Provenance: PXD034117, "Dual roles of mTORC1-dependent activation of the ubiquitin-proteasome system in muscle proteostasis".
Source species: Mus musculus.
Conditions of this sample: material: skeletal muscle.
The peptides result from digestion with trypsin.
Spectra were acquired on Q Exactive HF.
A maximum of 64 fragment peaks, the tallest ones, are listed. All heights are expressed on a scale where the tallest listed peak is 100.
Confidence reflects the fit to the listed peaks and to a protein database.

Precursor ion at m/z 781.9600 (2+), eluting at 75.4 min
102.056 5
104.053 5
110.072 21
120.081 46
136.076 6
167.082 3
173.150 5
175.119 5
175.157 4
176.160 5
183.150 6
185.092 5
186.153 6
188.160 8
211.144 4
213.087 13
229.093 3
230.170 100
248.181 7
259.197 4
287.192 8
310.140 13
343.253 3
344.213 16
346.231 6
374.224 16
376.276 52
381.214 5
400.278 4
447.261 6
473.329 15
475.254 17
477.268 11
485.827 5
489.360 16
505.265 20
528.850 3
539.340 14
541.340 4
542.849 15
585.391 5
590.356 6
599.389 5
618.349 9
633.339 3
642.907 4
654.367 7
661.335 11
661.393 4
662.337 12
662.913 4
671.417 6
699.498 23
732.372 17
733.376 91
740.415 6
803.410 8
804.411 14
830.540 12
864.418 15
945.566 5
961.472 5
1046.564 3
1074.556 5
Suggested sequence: (tmt)-GSMIDMPLLK(tmt)
Posterior probability: 0.99
Elemental formula: C64[13C]8H125N13[15N]2O18S2
Precursor mass error: +4.9 ppm
Share of listed intensity explained: 52%
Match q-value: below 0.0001
Order not shown by the fragments: none
Labelled peaks: 104.053 [imm M], 230.170 [whole tag], 259.197 [a1], 287.192 [b1], 346.231 [a2], 374.224 [b2], 376.276 [y1], 477.268 [a3], 489.360 [y2], 505.265 [b3], 590.356 [a4], 618.349 [b4], 699.498 [y4], 733.376 [b5], 830.540 [y5], 864.418 [b6], 945.566 [y6], 961.472 [b7], 1046.564 [a8], 1074.556 [b8]
Further peaks fit a co-eluting peptide: (tmt)-NMWAAFPPDVGGNVDYK(tmt) (3+), giving 475.254 [b2], 539.340 [y2], 654.367 [y3], 661.335 [b3], 732.372 [b4], 803.410 [b5]